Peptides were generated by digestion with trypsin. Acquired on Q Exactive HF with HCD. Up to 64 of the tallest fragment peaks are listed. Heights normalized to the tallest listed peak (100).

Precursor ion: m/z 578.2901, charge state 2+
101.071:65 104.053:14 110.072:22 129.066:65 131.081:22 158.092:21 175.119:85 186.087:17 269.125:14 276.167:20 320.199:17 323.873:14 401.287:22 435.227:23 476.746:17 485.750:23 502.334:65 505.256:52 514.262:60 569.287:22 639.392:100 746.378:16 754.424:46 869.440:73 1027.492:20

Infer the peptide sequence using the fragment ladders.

Neutral precursor mass: 1154.566 Da, from m/z 578.2901 at charge 2+.

y ladder (C-terminus first), start = water + proton (19.018):
y1 175.119: +156.101 = R
y3 401.287: +226.168 = perhaps L/I + L/I
y4 502.334: +101.047 = T
y5 639.392: +137.058 = H
y6 754.424: +115.032 = D
y7 869.440: +115.016 = D
What remains between the final y ion and the whole peptide (MH+)? 286.13 = a gap of unknown composition

With a proton (1.007) as the starting point, the b ladder from the N-terminus reads:
b? 129.066: +128.059 = a gap consistent with Q, or A + G
b? 186.087: +57.021 = G

From b 186.087, y 869.440 and the neutral mass: 101.05 = T

That gives <128.059>GTDDHT<226.168>R; these steps do not settle the rest.

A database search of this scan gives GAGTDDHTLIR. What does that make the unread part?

128.059 = GA (calculated 128.059)
226.168 = LI (calculated 226.168)
The peptide's calculated mass is 1154.568 Da.

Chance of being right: 0.99
Fragment ions: 175.119 y1, 401.287 y3, 502.334 y4, 639.392 y5, 320.199 y5²⁺, 754.424 y6, 869.440 y7, 435.227 y7²⁺, 485.750 y8²⁺, 514.262 y9²⁺, 129.066 b2, 186.087 b3, 476.746 y8-H2O²⁺, 505.256 y9-H2O²⁺, 269.125 b4-H2O, 101.071 a2, 158.092 a3, 569.287 p-H2O²⁺, 110.072 imm. H